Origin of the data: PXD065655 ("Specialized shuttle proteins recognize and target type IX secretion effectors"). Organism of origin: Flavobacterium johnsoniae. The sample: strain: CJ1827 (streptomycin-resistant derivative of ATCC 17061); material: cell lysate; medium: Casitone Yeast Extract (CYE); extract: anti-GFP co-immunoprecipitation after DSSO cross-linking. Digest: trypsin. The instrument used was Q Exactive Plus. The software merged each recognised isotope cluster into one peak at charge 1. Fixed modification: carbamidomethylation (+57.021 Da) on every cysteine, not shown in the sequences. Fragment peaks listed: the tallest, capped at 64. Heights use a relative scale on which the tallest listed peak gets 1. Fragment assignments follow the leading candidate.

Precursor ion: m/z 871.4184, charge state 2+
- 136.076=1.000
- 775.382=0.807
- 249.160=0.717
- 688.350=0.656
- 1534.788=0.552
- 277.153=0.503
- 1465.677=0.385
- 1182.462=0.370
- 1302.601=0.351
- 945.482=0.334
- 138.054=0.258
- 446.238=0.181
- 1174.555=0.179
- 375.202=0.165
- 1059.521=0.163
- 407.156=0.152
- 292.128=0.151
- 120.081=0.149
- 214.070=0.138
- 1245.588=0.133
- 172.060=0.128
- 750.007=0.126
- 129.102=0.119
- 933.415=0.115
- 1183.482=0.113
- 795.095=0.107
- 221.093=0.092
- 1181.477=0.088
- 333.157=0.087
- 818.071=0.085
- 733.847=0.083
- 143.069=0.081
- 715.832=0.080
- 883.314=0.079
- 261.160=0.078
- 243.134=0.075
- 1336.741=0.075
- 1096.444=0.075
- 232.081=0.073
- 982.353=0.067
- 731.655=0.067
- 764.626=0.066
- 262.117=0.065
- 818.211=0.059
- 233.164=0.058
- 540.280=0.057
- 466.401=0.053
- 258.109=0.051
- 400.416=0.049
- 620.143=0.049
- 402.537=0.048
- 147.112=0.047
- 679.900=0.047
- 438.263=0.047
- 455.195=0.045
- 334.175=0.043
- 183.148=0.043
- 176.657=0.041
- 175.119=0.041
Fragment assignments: 129.102 = y(1)-H2O; 136.076 = imm(Y); 147.112 = y(1); 221.093 = YG internal; 243.134 = IE internal; 249.160 = a(2); 277.153 = b(2); 292.128 = YGA internal; 334.175 = LYG internal; 407.156 = YGAD internal; 688.350 = y(6); 775.382 = y(7); 945.482 = y(9); 1059.521 = y(10); 1174.555 = y(11); 1245.588 = y(12); 1302.601 = y(13); 1465.677 = y(14)
Rank 1: YLYGADNGLSPSDIEK
Confidence: 99%
Elemental formula: C77H116N18O28 | Monoisotopic mass: 1740.8206 Da | Precursor mass error: +0.9 ppm | Share of listed intensity explained: 58% | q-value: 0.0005 | Protein match: Hypothetical lipoprotein (Fjoh_1393, A5FK44) | Location: 274-289 | Organism: Flavobacterium johnsoniae | Measured neutral mass: 1740.822 Da